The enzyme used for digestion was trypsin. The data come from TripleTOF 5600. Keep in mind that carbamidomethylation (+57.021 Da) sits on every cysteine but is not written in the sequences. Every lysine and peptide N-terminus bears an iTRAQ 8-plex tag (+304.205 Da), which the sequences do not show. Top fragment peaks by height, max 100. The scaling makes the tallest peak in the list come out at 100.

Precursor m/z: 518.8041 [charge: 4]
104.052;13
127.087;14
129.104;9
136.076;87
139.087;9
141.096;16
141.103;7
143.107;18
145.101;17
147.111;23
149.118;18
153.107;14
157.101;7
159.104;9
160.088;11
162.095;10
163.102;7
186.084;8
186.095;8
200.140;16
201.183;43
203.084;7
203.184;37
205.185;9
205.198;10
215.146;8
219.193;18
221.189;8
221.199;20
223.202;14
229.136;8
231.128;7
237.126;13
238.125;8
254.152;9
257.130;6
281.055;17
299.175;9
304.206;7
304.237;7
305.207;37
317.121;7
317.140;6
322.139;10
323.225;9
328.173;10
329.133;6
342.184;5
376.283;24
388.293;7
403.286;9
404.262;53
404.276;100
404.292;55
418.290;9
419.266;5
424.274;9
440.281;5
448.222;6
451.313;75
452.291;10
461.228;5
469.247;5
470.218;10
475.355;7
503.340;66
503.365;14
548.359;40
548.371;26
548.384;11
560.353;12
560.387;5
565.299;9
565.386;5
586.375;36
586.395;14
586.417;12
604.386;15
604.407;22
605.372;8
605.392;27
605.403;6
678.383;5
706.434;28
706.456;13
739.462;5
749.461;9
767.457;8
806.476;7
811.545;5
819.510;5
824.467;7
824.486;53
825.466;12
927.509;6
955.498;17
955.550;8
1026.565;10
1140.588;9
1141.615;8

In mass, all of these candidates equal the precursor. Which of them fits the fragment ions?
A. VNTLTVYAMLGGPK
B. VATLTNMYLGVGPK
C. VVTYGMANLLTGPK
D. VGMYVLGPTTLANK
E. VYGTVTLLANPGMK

VVTYGMANLLTGPK, option C. Matched b and y fragment ions: 4 for A, 4 for B, 12 for C, 2 for D and 3 for E.

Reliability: very strong
Ion assignments:
451.313: y1
548.371: y2
605.392: y3
706.434: y4
819.510: y5
404.276: b1
503.340: b2
604.407: b3
767.457: b4
824.486: b5
955.498: b6
1026.565: b7
1140.588: b8
586.395: b3-18
749.461: b4-18
806.476: b5-18
376.283: a1
475.355: a2
739.462: a4
322.139: internal TYG
104.052: imm. M
136.076: imm. Y